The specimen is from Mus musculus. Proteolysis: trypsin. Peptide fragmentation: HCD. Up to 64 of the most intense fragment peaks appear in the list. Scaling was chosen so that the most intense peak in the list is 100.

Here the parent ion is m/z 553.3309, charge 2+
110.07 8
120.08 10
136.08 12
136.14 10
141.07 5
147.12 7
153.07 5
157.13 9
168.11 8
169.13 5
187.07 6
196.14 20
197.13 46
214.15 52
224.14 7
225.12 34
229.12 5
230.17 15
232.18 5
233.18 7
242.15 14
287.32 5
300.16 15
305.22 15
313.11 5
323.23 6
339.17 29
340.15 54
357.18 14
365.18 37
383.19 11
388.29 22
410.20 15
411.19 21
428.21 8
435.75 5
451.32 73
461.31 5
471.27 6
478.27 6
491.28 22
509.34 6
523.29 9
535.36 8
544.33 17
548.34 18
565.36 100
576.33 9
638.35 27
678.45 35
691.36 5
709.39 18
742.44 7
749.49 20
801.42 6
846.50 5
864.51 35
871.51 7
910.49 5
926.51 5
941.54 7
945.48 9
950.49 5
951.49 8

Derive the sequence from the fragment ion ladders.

The neutral mass is 1104.647 Da for the 2+ precursor at m/z 553.3309.

y series (read from the C-terminus; start 19.018, water plus a proton):
y1 451.32: +432.30 = K(+304.21)
y2 565.36: +114.04 = N
y3 678.45: +113.09 = L/I
y4 749.49: +71.04 = A
y5 864.51: +115.02 = D
Spacing between the final y ion and MH+: 241.14 = a gap that fits L/I + Q (order open)

b series, N-terminal end first, starting from the mass of a proton (1.007):
b2 242.15: +241.14 = a gap that fits L/I + Q (order open)
b3 357.18: +115.03 = D
b4 428.21: +71.03 = A
Last b -> MH+ - H2O (whole peptide): 659.43 = an open gap

From these steps alone: <241.14>DALNK(+304.21). I and L are not distinguished.

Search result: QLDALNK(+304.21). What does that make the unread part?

241.14 = QL (calculated 241.143)
The peptide's calculated mass is 1104.646 Da.

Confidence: very strong
What each peak is: 451.32 is y1+, 565.36 is y2+, 678.45 is y3+, 749.49 is y4+, 864.51 is y5+, 242.15 is b2+, 357.18 is b3+, 428.21 is b4+, 548.34 is y2-NH3+, 846.50 is y5-H2O+, 224.14 is b2-H2O+, 225.12 is b2-NH3+, 339.17 is b3-H2O+, 340.15 is b3-NH3+, 410.20 is b4-H2O+, 411.19 is b4-NH3+, 523.29 is b5-H2O+, 214.15 is a2+, 544.33 is precursor-H2O++, 187.07 is internal-DA, 229.12 is internal-LD, 300.16 is internal-LDA, 305.22 is intact tag